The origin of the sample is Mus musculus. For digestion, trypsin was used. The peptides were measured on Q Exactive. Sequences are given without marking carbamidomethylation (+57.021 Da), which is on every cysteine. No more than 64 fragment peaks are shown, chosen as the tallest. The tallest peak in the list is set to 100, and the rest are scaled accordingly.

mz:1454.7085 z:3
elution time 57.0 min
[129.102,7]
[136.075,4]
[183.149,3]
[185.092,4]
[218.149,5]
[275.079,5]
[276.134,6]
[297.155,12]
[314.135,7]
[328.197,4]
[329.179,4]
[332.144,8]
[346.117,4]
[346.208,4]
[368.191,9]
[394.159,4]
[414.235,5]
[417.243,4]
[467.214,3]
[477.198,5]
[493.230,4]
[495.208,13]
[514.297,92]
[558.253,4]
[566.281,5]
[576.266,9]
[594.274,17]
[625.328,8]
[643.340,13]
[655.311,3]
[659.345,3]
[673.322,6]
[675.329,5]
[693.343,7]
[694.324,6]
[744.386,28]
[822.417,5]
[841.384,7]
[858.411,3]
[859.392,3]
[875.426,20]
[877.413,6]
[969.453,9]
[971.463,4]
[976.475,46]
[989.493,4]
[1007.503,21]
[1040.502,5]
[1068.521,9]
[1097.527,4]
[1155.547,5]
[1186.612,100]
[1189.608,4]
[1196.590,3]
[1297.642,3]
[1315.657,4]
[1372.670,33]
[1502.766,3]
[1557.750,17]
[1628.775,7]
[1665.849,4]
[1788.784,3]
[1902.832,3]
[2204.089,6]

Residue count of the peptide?
It has 40 residues.

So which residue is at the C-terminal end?
K = lysine.

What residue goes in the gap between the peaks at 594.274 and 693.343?
The step is 99.069; valine (V) has residue mass 99.068 and matches it.

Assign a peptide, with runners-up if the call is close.
TTEYVVSNLKPGVNYYFQVSAVNCAGQGEPITMTEPAQAK
How sure: 99%

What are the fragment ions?
218.15 [y2] | 346.21 [y3] | 417.24 [y4] | 514.30 [y5] | 643.34 [y6] | 744.39 [y7] | 875.43 [y8] | 976.48 [y9] | 1186.61 [y11] | 1315.66 [y12] | 1372.67 [y13] | 1557.75 [y15] | 1628.78 [y16] | 332.14 [b3] | 495.21 [b4] | 594.27 [b5] | 693.34 [b6] | 1007.50 [b9] | 1502.77 [b14] | 1665.85 [b15] | 129.10 [y1-H2O] | 328.20 [y3-H2O] | 329.18 [y3-NH3] | 625.33 [y6-H2O] | 1297.64 [y12-H2O] | 185.09 [b2-H2O] | 314.14 [b3-H2O] | 477.20 [b4-H2O] | 576.27 [b5-H2O] | 675.33 [b6-H2O] | 989.49 [b9-H2O] | 467.21 [a4] | 566.28 [a5] | 275.08 [int. NC] | 276.13 [int. FQ] | 297.16 [int. PAQ] | 346.12 [int. NCA] | 368.19 [int. PGVN] | 394.16 [int. TEY] | 414.24 [int. VSNL] | 493.23 [int. TEYV] | 673.32 [int. PITMTE] | 136.08 [immonium Y]

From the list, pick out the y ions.
y2, y3, y4, y5, y6, y7, y8, y9, y11, y12, y13, y15 and y16.